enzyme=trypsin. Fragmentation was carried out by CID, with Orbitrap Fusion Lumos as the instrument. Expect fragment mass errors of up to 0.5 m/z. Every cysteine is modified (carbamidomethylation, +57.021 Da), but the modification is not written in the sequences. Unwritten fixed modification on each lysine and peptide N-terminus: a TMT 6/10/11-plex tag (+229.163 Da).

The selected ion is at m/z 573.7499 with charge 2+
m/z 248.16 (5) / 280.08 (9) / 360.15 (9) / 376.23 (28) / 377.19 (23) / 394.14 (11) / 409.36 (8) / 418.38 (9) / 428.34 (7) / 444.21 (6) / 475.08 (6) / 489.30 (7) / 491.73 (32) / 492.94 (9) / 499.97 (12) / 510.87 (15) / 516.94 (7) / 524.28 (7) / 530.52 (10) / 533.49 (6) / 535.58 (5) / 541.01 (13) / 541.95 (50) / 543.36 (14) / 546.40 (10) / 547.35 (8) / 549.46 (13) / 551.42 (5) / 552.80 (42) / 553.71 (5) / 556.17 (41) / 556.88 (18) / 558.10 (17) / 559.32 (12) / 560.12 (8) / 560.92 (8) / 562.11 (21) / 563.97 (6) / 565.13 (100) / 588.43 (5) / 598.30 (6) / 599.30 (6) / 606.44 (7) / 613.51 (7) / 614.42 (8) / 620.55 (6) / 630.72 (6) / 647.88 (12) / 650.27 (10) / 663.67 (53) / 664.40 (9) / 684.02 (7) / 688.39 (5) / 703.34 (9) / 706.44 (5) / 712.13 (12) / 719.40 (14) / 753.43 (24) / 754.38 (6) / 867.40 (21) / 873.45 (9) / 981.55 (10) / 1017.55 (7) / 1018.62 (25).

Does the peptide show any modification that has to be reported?
Yes. What should be reported: oxidation on M8.

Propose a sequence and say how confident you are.
GMMGFNNM[Oxidation] 98%

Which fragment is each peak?
y2 at 280.08 | y3 at 394.14 | y4 at 541.01 | y5 at 598.30 | b2 at 418.38 | b3 at 549.46 | b4 at 606.44 | b5 at 753.43 | b6 at 867.40 | b7 at 981.55 | y3-H2O at 376.23 | y4-NH3 at 524.28 | b4-H2O at 588.43 | parent-H2O++ at 565.13 | b5 isotope at 754.38

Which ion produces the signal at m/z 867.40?
m/z 867.40 is due to b6, that is, the first 6 residues (GMMGFN), charge 1+.

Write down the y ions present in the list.
y2, y3, y4 and y5.

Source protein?
Signal recognition particle subunit SRP54 (Srp54, P14576), residues 497 to 504 (other genes whose proteins hold it: 1).

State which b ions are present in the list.
b2, b3, b4, b5, b6 and b7.